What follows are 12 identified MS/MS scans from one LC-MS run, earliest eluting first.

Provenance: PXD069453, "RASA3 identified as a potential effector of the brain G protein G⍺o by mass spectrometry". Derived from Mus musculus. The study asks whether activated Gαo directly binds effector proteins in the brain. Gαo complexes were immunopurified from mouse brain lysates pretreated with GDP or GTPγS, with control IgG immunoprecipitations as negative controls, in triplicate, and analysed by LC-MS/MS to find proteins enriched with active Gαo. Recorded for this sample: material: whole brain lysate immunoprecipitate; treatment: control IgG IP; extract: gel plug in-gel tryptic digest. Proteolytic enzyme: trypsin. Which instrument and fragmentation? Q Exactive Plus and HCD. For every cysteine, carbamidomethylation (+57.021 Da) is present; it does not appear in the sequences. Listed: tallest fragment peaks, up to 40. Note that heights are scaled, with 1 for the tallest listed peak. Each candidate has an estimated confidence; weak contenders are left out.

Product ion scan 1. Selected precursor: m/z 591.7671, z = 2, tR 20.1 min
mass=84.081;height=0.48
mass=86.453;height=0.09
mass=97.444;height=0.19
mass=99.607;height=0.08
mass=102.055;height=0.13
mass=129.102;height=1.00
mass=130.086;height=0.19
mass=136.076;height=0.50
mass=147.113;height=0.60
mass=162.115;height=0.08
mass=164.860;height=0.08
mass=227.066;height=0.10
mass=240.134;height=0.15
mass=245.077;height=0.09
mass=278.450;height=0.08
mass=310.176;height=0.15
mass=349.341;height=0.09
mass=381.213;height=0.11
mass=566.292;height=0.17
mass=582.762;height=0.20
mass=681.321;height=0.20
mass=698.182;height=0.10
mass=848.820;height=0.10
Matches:
  EDEKDGQAYK: 99%
Matched peaks: 129.102 is y1-H2O, 147.113 is y1, 136.076 is imm Y, 84.081 is imm K-NH3, 582.762 is parent-H2O²⁺, 681.321 is y6, 130.086 is y1-NH3, 566.292 is y5, 310.176 is y2, 102.055 is a1, 381.213 is y3, 227.066 is b2-H2O, 245.077 is b2

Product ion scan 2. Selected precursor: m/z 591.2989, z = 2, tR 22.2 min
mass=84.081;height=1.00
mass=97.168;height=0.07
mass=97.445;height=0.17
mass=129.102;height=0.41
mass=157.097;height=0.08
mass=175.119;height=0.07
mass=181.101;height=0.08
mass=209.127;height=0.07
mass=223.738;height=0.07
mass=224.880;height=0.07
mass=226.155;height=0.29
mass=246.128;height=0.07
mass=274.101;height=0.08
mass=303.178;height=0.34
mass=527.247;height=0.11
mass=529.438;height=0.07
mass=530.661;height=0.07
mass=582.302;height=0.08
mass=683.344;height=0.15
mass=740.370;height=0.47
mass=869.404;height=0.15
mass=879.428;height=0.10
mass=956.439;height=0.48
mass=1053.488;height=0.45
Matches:
  KPSEGPGPEQR: 99%
Matched peaks: 84.081 is imm K-NH3, 956.439 is y9, 740.370 is y7, 1053.488 is y10, 303.178 is y2, 226.155 is b2, 683.344 is y6, 869.404 is y8, 527.247 is y10²⁺, 879.428 is b9, 582.302 is parent-H2O²⁺, 274.101 is int(SEG), 209.127 is b2-NH3, 175.119 is y1

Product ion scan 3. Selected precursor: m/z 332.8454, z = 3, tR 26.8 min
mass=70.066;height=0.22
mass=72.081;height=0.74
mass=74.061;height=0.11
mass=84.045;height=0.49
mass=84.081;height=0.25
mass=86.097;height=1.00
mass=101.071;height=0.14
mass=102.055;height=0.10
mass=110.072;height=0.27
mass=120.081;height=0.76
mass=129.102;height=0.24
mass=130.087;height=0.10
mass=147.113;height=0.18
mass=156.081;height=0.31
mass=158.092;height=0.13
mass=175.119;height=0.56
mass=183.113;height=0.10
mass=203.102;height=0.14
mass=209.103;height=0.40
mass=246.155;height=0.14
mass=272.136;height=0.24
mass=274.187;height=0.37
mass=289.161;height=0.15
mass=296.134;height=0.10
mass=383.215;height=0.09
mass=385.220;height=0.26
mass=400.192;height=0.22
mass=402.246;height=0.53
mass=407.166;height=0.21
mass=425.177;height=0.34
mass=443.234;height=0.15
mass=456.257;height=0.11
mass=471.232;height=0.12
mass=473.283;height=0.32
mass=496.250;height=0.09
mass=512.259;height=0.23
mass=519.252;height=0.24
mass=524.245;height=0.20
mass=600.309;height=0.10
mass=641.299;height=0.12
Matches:
  AHSEVAQVR: 99%
Matched peaks: 72.081 is imm V, 175.119 is y1, 402.246 is y3, 84.045 is imm E-H2O, 209.103 is b2, 274.187 is y2, 425.177 is b4, 473.283 is y4, 110.072 is imm H, 385.220 is y3-NH3, 407.166 is b4-H2O, 524.245 is b5, 101.071 is imm Q, 158.092 is y1-NH3, 456.257 is y4-NH3, 296.134 is b3, 102.055 is imm E, 496.250 is a5

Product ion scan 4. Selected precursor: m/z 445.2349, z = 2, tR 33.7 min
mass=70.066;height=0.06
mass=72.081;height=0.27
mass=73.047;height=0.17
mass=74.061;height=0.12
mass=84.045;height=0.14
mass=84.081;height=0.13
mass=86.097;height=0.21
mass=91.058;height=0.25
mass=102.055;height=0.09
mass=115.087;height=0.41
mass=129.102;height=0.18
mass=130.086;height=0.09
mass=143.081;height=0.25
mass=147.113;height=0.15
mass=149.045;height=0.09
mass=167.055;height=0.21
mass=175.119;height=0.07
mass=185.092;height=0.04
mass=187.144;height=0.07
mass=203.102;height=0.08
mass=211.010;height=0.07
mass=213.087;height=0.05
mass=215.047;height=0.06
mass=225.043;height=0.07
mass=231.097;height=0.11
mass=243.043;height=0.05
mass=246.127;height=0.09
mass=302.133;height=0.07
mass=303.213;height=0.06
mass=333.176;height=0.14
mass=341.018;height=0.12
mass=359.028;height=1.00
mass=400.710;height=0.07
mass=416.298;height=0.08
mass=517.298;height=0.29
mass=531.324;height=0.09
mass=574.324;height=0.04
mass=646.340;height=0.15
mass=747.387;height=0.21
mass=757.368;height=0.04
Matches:
  AATEALGEK: 99%
Matched peaks: 115.087 is a2, 517.298 is y5, 143.081 is b2, 747.387 is y7, 86.097 is imm L/I, 129.102 is y1-H2O, 147.113 is y1, 646.340 is y6, 333.176 is y3, 84.045 is imm E-H2O, 84.081 is imm K-NH3, 74.061 is imm T, 102.055 is imm E, 130.086 is y1-NH3, 400.710 is y8-H2O²⁺, 302.133 is int(ATE)

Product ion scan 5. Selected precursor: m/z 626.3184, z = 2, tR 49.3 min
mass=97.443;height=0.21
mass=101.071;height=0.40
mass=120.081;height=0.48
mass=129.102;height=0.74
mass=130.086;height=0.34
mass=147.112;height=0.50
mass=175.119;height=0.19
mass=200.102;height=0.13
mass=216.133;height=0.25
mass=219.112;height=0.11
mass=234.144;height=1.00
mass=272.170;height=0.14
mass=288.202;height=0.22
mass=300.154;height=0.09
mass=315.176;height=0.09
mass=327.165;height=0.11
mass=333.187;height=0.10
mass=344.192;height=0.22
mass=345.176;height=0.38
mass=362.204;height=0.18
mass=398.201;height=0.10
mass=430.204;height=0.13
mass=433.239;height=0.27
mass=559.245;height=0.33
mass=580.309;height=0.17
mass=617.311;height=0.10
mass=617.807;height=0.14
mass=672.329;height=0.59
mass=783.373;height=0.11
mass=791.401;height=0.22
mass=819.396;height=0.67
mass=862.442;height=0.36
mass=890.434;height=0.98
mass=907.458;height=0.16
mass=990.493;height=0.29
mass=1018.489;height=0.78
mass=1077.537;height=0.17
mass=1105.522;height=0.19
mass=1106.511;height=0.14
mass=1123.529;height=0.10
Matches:
  ASRDEIFAQSK: 99%
Matched peaks: 234.144 is y2, 890.434 is b8, 1018.489 is b9, 129.102 is y1-H2O, 819.396 is b7, 672.329 is b6, 147.112 is y1, 120.081 is imm F, 101.071 is imm Q, 345.176 is y3-NH3, 862.442 is a8, 130.086 is y1-NH3, 559.245 is b5, 990.493 is a9, 433.239 is y4, 216.133 is y2-H2O, 344.192 is y3-H2O, 791.401 is a7, 1105.522 is b10, 362.204 is y3, 580.309 is y5, 617.807 is parent-NH3²⁺, 200.102 is int(AQ), 430.204 is b4, 219.112 is int(FA), 617.311 is parent-H2O²⁺, 315.176 is b3

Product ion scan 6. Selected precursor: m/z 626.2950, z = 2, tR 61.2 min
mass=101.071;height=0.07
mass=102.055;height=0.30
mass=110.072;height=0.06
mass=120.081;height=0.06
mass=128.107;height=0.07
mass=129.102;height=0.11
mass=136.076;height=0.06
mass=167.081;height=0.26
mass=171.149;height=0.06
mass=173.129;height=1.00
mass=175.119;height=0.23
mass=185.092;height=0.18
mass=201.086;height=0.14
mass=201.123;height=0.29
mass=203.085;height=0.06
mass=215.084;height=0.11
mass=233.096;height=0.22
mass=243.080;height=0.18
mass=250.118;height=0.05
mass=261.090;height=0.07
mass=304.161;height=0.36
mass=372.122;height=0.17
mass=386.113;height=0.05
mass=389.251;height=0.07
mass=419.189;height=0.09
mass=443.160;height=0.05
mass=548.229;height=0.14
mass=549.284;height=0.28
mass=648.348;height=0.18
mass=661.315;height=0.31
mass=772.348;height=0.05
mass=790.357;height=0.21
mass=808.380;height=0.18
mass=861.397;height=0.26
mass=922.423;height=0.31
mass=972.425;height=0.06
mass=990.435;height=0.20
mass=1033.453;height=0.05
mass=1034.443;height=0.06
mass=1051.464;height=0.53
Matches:
  TVENCVCTLR: 99%
Matched peaks: 173.129 is a2, 1051.464 is y8, 922.423 is y7, 102.055 is imm E, 201.123 is b2, 549.284 is y4, 175.119 is y1, 648.348 is y5, 808.380 is y6, 389.251 is y3, 1034.443 is y8-NH3, 1033.453 is y8-H2O
Another precursor seems to contribute: EMEAELEDER (2+, m/z 625.76): 261.090 is b2, 304.161 is y2, 419.189 is y3, 548.229 is y4, 661.315 is y5, 790.357 is y6, 861.397 is y7, 990.435 is y8

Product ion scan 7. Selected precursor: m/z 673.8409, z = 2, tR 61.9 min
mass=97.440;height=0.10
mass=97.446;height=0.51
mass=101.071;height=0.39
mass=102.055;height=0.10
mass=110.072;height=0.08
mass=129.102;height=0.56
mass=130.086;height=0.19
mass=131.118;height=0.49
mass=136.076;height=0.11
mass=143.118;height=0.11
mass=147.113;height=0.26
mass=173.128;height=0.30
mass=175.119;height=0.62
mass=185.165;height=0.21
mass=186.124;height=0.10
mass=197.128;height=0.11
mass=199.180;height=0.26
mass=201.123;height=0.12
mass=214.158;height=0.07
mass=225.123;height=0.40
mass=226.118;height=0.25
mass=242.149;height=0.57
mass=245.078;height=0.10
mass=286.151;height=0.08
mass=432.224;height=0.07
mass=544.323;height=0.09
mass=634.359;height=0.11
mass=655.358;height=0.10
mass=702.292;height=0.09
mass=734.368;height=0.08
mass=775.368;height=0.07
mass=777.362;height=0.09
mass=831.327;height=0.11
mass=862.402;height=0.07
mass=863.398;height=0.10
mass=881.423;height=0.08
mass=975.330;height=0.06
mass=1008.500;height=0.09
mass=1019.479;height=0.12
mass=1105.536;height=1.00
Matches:
  IQPQMDMVEKK: 90%
Matched peaks: 1105.536 is y9, 242.149 is b2, 129.102 is y1-H2O, 225.123 is b2-NH3, 101.071 is imm Q, 147.113 is y1, 130.086 is y1-NH3, 634.359 is y5, 863.398 is y7-NH3, 102.055 is imm E, 702.292 is int(PQMDMV), 214.158 is a2

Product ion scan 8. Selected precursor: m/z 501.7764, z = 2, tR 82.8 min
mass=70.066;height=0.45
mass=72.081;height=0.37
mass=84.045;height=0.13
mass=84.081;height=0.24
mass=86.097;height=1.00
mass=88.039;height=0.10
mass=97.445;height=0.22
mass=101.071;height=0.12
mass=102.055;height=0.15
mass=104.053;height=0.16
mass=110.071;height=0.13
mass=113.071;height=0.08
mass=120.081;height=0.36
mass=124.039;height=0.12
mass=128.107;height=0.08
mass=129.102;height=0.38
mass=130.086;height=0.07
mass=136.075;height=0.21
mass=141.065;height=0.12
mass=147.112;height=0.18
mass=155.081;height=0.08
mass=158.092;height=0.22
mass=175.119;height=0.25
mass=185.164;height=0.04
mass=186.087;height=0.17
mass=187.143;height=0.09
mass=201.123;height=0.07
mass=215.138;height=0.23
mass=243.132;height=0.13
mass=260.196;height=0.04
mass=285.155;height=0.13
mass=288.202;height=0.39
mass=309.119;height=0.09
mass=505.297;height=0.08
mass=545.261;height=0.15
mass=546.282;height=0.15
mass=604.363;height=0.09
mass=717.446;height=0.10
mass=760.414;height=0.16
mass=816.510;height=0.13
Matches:
  LETLLEER: 90%
Matched peaks: 86.097 is imm L/I, 175.119 is y1, 215.138 is a2, 158.092 is y1-NH3, 760.414 is y6, 546.282 is y4, 102.055 is imm E, 84.045 is imm E-H2O, 243.132 is b2
Another precursor seems to contribute: NAVIVALSSK (2+, m/z 501.30): 147.112 is y1, 186.087 is b2, 285.155 is b3, 505.297 is y5, 604.363 is y6, 717.446 is y7

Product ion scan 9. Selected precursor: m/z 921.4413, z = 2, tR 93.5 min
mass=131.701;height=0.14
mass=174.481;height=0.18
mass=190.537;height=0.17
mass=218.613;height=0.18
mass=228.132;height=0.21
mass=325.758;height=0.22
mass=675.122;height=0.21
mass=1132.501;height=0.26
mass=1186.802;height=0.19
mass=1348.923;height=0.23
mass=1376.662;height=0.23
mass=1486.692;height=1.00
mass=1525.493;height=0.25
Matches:
  LNQPGSIVDEGEHSFGR: 90%
Matched peaks: 1486.692 is y14, 1132.501 is y10, 1376.662 is b13, 228.132 is b2

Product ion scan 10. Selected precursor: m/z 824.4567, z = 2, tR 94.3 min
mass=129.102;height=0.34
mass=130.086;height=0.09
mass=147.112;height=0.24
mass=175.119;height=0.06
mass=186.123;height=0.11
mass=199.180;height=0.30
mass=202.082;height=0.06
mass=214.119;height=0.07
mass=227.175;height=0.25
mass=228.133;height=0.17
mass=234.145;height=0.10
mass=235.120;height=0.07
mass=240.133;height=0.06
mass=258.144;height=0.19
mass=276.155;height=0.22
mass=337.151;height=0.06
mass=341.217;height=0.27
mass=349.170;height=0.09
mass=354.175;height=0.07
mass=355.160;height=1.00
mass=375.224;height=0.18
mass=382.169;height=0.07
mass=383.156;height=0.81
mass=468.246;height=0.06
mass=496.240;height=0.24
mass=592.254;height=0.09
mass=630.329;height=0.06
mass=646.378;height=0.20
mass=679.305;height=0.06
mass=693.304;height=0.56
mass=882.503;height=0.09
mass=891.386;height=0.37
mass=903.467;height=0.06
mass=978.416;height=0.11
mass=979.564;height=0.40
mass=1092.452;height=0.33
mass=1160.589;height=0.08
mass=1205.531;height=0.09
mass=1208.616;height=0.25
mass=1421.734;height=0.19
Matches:
  ILNVDNPHVSAIVEK: 99%
Matched peaks: 979.564 is y9, 129.102 is y1-H2O, 199.180 is a2, 341.217 is b3, 227.175 is b2, 1208.616 is y11, 147.112 is y1, 276.155 is y2, 646.378 is y6, 258.144 is y2-H2O, 1421.734 is y13, 375.224 is y3, 882.503 is y8, 130.086 is y1-NH3, 1160.589 is b11, 903.467 is b8

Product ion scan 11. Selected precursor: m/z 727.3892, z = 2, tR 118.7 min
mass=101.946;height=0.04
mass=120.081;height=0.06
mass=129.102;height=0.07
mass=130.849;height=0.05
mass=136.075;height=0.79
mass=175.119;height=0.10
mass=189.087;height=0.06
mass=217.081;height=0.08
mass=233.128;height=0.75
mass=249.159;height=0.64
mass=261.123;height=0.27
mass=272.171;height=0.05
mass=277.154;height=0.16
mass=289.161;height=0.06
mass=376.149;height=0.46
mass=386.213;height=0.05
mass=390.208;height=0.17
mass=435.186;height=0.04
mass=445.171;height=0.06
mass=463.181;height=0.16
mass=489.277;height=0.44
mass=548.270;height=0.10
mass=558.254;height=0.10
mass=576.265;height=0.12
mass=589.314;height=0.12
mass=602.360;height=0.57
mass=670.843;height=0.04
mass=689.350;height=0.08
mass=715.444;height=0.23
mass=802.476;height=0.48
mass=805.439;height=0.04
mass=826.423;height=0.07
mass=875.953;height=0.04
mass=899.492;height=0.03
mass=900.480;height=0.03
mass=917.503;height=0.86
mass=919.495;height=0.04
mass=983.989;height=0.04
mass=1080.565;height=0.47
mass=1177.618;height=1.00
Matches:
  IYPYDSLIVTNR: 99%
Matched peaks: 1177.618 is y10, 917.503 is y8, 136.075 is imm Y, 233.128 is int(YP-CO), 249.159 is a2, 602.360 is y5, 802.476 is y7, 1080.565 is y9, 376.149 is int(PYD), 489.277 is y4, 261.123 is int(YP), 715.444 is y6, 390.208 is y3, 277.154 is b2, 463.181 is int(PYDS), 589.314 is y10²⁺, 576.265 is int(PYDSL), 175.119 is y1, 689.350 is int(PYDSLI), 289.161 is y2, 670.843 is y11²⁺, 899.492 is y8-H2O, 900.480 is y8-NH3

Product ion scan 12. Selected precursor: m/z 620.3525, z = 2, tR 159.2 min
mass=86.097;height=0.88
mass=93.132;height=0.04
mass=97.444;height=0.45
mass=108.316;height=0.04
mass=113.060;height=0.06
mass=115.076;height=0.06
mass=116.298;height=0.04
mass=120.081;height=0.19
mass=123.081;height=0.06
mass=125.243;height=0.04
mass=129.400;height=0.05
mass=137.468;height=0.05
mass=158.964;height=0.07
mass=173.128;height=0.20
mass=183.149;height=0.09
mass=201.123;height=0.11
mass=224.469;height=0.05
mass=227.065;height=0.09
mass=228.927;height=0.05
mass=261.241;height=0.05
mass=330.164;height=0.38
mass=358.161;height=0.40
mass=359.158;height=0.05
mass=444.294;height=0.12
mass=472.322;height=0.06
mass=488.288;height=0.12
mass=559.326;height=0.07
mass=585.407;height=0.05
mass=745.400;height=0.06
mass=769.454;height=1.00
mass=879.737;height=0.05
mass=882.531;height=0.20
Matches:
  [+42.0106]-SDILPLDVIGR: 90%
Matched peaks: 769.454 is y7, 86.097 is imm L/I, 358.161 is b3, 330.164 is a3, 882.531 is y8, 444.294 is y4, 227.065 is b2-H2O, 559.326 is y5